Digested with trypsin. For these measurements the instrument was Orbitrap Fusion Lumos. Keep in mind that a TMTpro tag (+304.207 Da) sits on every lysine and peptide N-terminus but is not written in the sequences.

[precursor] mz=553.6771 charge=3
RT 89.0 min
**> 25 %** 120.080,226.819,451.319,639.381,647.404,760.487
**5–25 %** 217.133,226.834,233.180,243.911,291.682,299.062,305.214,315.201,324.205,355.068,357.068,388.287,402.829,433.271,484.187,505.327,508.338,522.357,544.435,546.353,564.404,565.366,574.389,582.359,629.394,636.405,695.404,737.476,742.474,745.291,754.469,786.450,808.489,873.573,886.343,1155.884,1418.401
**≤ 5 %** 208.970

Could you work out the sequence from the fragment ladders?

Given a precursor m/z of 553.6771 and a charge of 3+, the neutral mass equals 1658.009 Da.

Take water plus a proton (19.018) as the start and read the y series from the C-terminus:
y1 451.319: +432.301 = K(+304.21)
y2 582.359: +131.040 = M
y3 639.381: +57.022 = G
y4 786.450: +147.069 = F
Between the last y ion and the whole peptide (MH+): 872.57 = an unassigned stretch

b-ion series, N-terminus onward, starting at 1.007 (a proton):
b1 433.271: +432.264 = Q with the terminal +304.21
b2 546.353: +113.082 = L/I
b3 647.404: +101.051 = T
b4 760.487: +113.083 = L/I
b5 873.573: +113.086 = L/I

Result: QLTLLFGMK, 1658.009 Da (calculated). Note that the steps do not separate L from I.

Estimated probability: 0.99
Peak annotations: 451.319: y1 +K, 582.359: y2 +M, 291.682: y2(2+), 639.381: y3 +G, 786.450: y4 +F, 433.271: b1 +Q, 546.353: b2 +L, 647.404: b3 +T, 760.487: b4 +L, 873.573: b5 +L, 629.394: b3-18, 742.474: b4-18, 120.080: immonium F, 305.214: intact tag